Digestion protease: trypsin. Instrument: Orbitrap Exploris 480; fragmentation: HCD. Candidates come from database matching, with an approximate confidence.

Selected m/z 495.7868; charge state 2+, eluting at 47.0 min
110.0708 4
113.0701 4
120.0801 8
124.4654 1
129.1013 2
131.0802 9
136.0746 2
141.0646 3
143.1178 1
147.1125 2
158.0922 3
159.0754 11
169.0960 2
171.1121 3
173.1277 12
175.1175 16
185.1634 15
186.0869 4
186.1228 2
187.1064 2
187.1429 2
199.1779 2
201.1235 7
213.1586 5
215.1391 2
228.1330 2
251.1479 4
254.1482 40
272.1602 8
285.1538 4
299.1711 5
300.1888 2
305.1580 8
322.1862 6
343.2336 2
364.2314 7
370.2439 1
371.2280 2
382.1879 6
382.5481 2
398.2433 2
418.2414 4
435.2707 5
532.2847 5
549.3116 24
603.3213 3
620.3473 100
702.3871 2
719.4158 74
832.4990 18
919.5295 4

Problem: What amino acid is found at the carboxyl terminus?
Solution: That is arginine (R).

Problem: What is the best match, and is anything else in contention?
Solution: {"ASLVANLFR": "99%"}

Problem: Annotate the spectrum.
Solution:
- 120.0801: immonium F
- 131.0802: a2
- 141.0646: b2-H2O
- 143.1178: int. VA-CO
- 158.0922: y1-NH3
- 159.0754: b2
- 171.1121: int. VA
- 173.1277: int. SL-CO
- 175.1175: y1
- 185.1634: int. LV-CO
- 186.0869: int. AN
- 201.1235: int. SL
- 213.1586: int. LV
- 228.1330: int. NL
- 254.1482: b3-H2O
- 272.1602: b3
- 285.1538: int. VAN
- 299.1711: int. ANL
- 300.1888: int. SLV
- 305.1580: y2-NH3
- 322.1862: y2
- 343.2336: a4
- 371.2280: b4
- 418.2414: y3-NH3
- 435.2707: y3
- 532.2847: y4-NH3
- 549.3116: y4
- 603.3213: y5-NH3
- 620.3473: y5
- 702.3871: y6-NH3
- 719.4158: y6
- 832.4990: y7
- 919.5295: y8

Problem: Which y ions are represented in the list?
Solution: y1, y2, y3, y4, y5, y6, y7 and y8.